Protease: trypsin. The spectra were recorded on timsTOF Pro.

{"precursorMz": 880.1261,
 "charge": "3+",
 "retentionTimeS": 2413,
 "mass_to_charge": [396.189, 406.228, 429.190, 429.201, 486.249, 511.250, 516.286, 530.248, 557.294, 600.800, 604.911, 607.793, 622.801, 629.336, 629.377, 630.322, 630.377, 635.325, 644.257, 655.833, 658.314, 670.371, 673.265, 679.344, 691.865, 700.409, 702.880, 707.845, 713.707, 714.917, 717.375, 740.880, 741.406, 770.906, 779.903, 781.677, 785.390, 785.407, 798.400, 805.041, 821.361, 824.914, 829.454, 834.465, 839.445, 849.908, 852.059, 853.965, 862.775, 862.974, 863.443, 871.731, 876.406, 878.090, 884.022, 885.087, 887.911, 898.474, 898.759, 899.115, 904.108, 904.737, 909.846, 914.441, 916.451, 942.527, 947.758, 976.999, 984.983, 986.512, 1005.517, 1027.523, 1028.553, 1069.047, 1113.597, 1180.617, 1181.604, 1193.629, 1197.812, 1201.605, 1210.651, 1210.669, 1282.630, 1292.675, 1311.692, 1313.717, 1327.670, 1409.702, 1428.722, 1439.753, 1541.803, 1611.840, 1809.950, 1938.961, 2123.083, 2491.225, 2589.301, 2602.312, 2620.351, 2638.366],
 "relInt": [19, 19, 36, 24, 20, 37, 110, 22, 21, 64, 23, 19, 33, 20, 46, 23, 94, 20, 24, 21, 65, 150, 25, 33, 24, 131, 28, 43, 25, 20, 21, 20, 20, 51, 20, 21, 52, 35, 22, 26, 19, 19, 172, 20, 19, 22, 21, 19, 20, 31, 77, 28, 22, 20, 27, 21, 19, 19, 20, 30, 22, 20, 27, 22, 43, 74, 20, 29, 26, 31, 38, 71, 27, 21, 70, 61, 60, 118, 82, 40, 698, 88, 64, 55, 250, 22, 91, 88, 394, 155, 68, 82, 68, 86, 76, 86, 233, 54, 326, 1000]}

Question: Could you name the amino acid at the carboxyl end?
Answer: It is arginine (R).

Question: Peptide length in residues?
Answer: Its length is 24 residues.

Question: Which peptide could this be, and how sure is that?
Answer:
#1 LKDEAIDELATQTPGNLEALNNLR (confidence 0.99)

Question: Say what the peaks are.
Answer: p 2638.366; y11 1210.651; b13 1428.722; y12 1311.692; y7 829.454; y13 1439.753; b6 670.371; y6 700.409; y11-17 1193.629; y4 516.286; b12 1327.670; b18 1938.961; y15 1611.840; b20 2123.083; y8 942.527; b9 1027.523; y10 1113.597; b17 1809.950; b11-18 1181.604; y14^2 770.906; y5 629.377; b19^2 1005.517; int. PGNLE 511.250; b7 785.407; y16^2 862.974; b8 914.441; b12-17^2 655.833; b5 557.294; b4 486.249; y7-18^2 406.228; y16-18^2 853.965

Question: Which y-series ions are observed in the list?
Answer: y4, y5, y6, y7, y8, y10, y11, y12, y13, y14, y15 and y16.

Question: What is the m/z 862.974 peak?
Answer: You are looking at y16^2 at m/z 862.974, which corresponds to the last 16 residues (LATQTPGNLEALNNLR), charge 2+.

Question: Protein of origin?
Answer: Ribonuclease D (rnd, A0A0H3CAA2), residues 236 to 259.

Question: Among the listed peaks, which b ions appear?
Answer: b4, b5, b6, b7, b8, b9, b12, b13, b17, b18, b19 and b20.